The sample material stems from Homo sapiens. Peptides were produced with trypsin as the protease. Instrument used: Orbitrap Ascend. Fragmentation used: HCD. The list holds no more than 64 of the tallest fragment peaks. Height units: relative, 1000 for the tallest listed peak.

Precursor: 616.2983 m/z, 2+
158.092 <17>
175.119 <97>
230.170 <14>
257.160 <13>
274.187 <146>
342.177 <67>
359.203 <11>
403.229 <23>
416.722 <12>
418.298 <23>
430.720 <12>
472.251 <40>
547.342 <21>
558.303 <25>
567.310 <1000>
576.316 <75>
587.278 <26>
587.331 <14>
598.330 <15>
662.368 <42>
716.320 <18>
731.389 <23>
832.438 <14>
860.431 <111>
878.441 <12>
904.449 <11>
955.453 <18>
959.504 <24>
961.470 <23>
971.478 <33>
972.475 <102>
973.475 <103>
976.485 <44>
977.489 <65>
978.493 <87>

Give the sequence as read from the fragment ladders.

Precursor (2+) at m/z 616.2983: neutral mass 1230.582 Da.

y series, read from the C-terminus, beginning at water plus a proton (19.018):
y1 175.119: +156.101 = R
y2 274.187: +99.068 = V
y3 403.229: +129.042 = E
Step from the last y ion to MH+: 828.36 = an open gap

Stepping through the b ions from the N-terminus, beginning from a proton (1.007):
b1 418.298: +417.291 = L/I with the terminal +304.21
b2 547.342: +129.044 = E
b3 662.368: +115.026 = D

b 662.368 plus y 403.229 differs from the neutral mass plus two protons by 167.00 = S(+79.97)

Matched peptide: [TMTpro]-LEDS[Phospho]EVR. Calculated mass: 1230.582 Da. Telling L from I takes more than these masses.

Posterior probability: 0.99
Identified fragments:
y1-NH3 158.092
y1 175.119
y2-NH3 257.160
y2 274.187
y3 403.229
b1 418.298
y4-H3PO4 472.251
b2 547.342
prec-H3PO4++ 567.310
y5-H3PO4 587.278
b3 662.368
y6-H3PO4 716.320
b4-H3PO4 731.389
b5-H3PO4 860.431
b6-H3PO4 959.504